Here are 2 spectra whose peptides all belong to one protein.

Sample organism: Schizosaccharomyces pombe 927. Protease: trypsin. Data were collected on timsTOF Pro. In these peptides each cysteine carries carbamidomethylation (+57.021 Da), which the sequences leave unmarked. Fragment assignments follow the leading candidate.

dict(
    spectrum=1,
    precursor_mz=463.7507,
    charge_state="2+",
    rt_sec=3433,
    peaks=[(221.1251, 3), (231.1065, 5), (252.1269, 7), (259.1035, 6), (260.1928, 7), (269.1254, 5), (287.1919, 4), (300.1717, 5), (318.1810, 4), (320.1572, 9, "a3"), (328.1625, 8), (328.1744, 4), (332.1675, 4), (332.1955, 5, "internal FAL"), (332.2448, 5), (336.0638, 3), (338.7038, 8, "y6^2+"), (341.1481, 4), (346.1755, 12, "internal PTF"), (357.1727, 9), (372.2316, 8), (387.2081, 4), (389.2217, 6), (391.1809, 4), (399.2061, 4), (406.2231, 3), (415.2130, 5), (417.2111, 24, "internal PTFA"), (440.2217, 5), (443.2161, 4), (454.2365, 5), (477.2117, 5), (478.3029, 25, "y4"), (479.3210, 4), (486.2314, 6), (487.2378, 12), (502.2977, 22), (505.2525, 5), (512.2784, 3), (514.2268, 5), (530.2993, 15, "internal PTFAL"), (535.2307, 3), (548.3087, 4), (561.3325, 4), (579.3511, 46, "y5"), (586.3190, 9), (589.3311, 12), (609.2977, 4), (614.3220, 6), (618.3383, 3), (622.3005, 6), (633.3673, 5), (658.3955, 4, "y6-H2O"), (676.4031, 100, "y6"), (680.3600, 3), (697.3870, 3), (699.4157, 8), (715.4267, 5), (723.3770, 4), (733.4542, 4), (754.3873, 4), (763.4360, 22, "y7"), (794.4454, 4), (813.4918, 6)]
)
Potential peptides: {"YSPTFALK": "confident, 99%"}

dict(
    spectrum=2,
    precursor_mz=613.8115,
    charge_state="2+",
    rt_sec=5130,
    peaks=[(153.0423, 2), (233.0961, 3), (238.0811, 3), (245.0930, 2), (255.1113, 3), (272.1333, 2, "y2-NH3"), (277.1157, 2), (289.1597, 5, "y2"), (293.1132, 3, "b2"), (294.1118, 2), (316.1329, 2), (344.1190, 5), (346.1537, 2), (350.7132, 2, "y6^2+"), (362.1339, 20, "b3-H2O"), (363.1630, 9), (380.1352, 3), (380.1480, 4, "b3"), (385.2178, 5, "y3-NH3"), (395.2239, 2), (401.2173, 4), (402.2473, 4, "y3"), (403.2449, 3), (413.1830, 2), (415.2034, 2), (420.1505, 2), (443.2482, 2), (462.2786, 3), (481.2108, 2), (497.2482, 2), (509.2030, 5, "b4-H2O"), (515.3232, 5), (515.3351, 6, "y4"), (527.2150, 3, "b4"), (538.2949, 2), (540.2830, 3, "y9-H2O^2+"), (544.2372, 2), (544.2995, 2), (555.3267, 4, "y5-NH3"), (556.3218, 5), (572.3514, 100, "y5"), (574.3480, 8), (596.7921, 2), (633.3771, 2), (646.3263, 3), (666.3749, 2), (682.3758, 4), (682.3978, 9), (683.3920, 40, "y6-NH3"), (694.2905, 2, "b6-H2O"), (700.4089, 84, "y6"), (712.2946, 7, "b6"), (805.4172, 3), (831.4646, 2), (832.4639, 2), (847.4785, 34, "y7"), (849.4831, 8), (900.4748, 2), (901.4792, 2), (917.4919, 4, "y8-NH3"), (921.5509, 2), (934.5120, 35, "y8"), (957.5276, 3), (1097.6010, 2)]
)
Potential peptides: {"[Acetyl]-SYSFQGLLNR": "confident, 99%"}

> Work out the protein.
Uncharacterized oxidoreductase C736.13 (SPCC736.13, O74959).

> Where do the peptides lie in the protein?
SYSFQGLLNR (2-11), YSPTFALK (253-260).

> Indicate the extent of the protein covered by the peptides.
18 of 339 residues (5%).